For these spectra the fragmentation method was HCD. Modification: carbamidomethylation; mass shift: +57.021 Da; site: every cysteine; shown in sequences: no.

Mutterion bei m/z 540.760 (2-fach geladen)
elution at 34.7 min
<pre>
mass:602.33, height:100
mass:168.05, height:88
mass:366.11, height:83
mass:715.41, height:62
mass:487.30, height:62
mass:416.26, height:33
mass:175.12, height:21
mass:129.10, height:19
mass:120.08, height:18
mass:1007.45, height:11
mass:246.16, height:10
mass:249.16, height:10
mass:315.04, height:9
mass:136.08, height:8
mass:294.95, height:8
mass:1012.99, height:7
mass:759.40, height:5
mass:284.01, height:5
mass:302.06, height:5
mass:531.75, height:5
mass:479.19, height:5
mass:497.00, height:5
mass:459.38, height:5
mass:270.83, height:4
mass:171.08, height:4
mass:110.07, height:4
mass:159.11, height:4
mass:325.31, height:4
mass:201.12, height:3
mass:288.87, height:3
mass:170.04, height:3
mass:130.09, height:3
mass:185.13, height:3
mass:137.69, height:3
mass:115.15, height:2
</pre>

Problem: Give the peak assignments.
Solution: [(175.12, "y1 +R"), (246.16, "y2 +A"), (416.26, "y4 +GL"), (487.30, "y5 +A"), (602.33, "y6 +D"), (715.41, "y7 +L"), (366.11, "b2 +(ac)-CY"), (479.19, "b3 +L"), (531.75, "prec-H2O++"), (185.13, "int. LA"), (136.08, "imm Y")]

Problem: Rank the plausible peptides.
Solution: (ac)-CYLDAGLAR
Chance of being right: 0.99

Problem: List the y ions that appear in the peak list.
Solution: y1, y2, y4, y5, y6 and y7.